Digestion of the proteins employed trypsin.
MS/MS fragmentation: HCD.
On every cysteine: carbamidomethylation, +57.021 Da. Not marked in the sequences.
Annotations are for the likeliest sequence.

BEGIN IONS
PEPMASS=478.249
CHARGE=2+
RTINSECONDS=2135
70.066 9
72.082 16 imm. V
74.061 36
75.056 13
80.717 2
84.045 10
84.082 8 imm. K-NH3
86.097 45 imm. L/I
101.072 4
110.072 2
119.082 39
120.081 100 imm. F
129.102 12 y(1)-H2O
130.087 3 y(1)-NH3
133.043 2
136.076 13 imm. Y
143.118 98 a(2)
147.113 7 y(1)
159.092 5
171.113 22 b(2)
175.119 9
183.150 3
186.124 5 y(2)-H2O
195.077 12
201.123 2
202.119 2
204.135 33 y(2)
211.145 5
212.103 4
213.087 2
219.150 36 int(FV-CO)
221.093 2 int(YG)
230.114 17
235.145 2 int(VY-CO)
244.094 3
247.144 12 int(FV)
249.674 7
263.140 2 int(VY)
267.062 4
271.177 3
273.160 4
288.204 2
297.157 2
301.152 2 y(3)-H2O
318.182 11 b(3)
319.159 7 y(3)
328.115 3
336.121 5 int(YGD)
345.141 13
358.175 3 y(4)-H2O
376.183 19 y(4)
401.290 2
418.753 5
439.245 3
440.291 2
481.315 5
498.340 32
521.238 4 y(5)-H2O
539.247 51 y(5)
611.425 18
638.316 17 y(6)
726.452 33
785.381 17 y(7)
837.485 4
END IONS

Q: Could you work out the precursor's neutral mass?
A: A neutral mass of 954.483 Da follows from (m/z − 1.00728) × 2.

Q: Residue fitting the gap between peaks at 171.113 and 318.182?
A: Taking the difference yields 147.069, in agreement with phenylalanine (F), residue mass 147.068.

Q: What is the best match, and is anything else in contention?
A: GIFVYGDGK 99%

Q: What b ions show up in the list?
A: b2 and b3.

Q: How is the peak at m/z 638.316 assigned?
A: m/z 638.316 is due to y(6), that is, the last 6 residues (VYGDGK), charge 1+.

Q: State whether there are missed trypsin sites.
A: No site was missed.